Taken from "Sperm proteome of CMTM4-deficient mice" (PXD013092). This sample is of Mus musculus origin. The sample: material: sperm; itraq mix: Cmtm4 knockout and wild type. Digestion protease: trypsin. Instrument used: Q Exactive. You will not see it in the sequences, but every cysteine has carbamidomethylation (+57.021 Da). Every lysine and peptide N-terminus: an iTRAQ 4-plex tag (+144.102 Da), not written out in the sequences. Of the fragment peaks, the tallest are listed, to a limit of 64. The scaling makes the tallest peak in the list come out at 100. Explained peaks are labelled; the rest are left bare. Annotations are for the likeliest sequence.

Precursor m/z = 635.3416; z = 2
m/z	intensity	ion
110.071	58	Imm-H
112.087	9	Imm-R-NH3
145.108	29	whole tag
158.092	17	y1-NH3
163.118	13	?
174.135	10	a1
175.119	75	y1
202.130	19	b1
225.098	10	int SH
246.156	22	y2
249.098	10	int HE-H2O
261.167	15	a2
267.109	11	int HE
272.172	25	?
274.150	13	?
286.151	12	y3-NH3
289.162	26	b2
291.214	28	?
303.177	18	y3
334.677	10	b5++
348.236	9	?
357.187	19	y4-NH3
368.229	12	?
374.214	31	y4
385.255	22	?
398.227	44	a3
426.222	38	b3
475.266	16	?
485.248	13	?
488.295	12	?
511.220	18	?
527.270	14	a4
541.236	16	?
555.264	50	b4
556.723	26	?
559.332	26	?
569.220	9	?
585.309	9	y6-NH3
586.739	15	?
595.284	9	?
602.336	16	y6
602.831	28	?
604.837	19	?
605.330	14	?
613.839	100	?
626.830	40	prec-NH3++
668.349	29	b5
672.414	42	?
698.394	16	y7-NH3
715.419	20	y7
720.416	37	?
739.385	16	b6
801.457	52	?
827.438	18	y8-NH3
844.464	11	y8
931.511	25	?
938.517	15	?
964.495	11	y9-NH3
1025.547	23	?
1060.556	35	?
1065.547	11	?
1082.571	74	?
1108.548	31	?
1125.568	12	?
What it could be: {"GSHELAR[Deamidated]AGAR": 0.90}
Formula: C49[13C]3H88N19[15N]O17 | Theoretical neutral mass: 1268.6707 Da | Precursor mass error: -1.6 ppm | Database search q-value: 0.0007 | Residues whose order the peaks leave open: none